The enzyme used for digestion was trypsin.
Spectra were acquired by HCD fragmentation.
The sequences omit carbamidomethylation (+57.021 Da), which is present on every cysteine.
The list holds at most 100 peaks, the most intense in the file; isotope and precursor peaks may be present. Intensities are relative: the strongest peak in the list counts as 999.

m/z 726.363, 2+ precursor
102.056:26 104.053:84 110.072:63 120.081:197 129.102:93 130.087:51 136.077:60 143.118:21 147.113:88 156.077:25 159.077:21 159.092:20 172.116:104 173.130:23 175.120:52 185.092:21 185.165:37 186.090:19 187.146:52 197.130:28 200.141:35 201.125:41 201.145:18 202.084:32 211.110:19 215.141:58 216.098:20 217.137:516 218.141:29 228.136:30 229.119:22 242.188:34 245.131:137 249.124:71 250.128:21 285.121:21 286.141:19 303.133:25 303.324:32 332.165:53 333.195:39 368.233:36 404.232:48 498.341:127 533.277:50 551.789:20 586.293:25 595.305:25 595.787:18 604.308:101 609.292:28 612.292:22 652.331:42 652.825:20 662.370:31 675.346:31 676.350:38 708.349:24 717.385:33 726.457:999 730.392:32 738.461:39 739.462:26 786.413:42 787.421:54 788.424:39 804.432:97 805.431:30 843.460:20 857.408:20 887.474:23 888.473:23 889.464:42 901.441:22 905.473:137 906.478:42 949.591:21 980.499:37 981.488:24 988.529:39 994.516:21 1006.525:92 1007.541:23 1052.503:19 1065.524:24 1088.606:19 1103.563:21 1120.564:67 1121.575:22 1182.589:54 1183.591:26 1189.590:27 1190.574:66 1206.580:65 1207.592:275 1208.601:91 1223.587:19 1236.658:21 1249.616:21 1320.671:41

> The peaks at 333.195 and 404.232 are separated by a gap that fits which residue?
The distance between the peaks is 71.037, which fits the residue mass of alanine (A), 71.037.

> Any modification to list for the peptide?
Modifications to report: none.

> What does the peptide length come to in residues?
13 residues long.

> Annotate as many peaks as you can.
a2 217.137
y11 1207.592
b2 245.131
y8 905.473
y5 604.308
y7 804.432
y1-H2O 129.102
y9 1006.525
y11 13C 1208.601
y1 147.113
immonium M 104.053
y10 1120.564
y11-NH3 1190.574
b3 332.165
y1-NH3 130.087
y4 533.277
y3 404.232
y8 13C 906.478
y7-H2O 786.413
y12-NH3++ 652.331
y12 1320.671
int(LS) 201.125
y9-H2O 988.529
y2 333.195
y6 717.385
int(SN) 202.084
y7 13C 805.431
a2 13C 218.141
y11-H2O 1189.590
immonium E 102.056
y5-H2O 586.293
y11-H2O++ 595.305
y8-H2O 887.474
y8-H2O 13C 888.473
int(LS-CO) 173.130
b9-H2O 901.441
y10 13C 1121.575
int(NT) 216.098
y10-H2O++ 551.789
immonium W 159.092
y11-NH3++ 595.787

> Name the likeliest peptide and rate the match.
MLSNTTSIAEAWK
Estimated confidence: confident, 99%
Close rivals: none close

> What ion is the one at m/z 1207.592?
Ion y11 is the peak at m/z 1207.592: the last 11 residues (SNTTSIAEAWK), charge 1+.

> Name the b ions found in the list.
b2 and b3.